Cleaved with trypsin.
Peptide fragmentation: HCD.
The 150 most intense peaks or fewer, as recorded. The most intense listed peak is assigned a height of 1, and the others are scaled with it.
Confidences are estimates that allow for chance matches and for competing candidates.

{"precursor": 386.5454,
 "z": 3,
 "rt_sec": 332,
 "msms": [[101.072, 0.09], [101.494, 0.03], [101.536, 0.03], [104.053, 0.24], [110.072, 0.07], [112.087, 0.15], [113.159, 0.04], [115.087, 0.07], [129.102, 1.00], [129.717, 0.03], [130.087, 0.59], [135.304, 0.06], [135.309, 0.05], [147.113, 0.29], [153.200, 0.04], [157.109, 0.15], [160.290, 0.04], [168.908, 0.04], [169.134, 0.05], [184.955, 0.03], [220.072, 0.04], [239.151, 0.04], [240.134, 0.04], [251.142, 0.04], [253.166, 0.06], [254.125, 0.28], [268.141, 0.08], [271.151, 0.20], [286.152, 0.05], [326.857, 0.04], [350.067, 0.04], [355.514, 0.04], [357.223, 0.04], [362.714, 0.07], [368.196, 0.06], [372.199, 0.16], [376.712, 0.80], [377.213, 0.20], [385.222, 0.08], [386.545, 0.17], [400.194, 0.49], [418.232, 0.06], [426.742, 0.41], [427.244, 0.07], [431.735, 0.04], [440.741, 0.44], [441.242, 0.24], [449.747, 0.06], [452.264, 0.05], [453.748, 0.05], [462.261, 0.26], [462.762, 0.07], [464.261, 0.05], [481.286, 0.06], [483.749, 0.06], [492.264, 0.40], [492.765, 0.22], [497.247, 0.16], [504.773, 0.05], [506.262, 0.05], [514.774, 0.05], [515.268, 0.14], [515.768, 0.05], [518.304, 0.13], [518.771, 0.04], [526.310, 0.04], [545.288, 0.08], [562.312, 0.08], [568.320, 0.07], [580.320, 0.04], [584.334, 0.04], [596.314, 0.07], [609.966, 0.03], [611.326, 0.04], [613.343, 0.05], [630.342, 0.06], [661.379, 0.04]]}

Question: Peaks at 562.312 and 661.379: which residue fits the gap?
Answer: Difference 99.067, in line with valine (V) (residue mass 99.068).

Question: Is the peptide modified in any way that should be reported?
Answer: No, there is none to report.

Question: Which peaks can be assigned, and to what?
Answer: 101.072 (immonium Q), 104.053 (immonium M), 112.087 (immonium R-NH3), 129.102 (y1-H2O), 130.087 (y1-NH3), 147.113 (y1), 254.125 (b2-NH3), 268.141 (internal-RE-H2O), 271.151 (b2), 286.152 (internal-RE), 368.196 (b6-NH3++), 372.199 (a3), 376.712 (b6++), 377.213 (b6++ 13C), 386.545 (parent+++), 400.194 (b3), 431.735 (b7-H2O++), 440.741 (b7++), 441.242 (b7++ 13C), 481.286 (internal-PVRQ), 497.247 (b4), 506.262 (b8++), 545.288 (y4-NH3), 562.312 (y4), 568.320 (a5), 596.314 (b5), 661.379 (y5)

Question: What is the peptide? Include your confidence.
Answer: NREPVRQMK
Estimated confidence: confident

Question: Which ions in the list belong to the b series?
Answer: b2, b3, b4, b5, b6, b7 and b8.

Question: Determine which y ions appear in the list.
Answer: y1, y4 and y5.

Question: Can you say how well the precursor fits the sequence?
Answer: Taking 386.5451 as the calculated m/z, the error equals +0.7 ppm.